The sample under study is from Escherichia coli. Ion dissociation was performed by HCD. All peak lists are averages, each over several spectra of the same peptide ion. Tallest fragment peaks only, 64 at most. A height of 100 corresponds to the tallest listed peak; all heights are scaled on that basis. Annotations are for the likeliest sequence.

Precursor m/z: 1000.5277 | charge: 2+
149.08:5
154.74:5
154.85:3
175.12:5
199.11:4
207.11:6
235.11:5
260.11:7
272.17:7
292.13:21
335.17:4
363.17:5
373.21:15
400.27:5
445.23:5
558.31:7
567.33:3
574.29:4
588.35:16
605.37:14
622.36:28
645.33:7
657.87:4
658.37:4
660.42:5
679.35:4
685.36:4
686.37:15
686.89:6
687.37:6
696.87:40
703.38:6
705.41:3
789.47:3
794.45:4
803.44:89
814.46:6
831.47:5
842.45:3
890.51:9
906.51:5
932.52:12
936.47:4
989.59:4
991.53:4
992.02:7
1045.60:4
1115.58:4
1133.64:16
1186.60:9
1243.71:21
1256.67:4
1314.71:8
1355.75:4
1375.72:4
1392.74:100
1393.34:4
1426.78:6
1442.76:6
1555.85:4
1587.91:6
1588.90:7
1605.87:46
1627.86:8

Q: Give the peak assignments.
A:
* 373.21 = y3
* 574.29 = y5
* 645.33 = y6
* 1115.58 = y10
* 1186.60 = y11
* 1314.71 = y12
* 1442.76 = y13
* 1555.85 = y14
* 842.45 = y16(2+)
* 906.51 = y17(2+)
* 445.23 = b5
* 558.31 = b6
* 686.37 = b7
* 814.46 = b8
* 1256.67 = b12
* 1355.75 = b13
* 1426.78 = b14
* 1627.86 = b16
* 658.37 = a7
* 991.53 = prec-18(2+)
* 992.02 = prec-17(2+)
* 687.37 = b7+i

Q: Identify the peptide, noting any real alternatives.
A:
* GMKGAIQKAEEIVASNPEK (confident, 99%)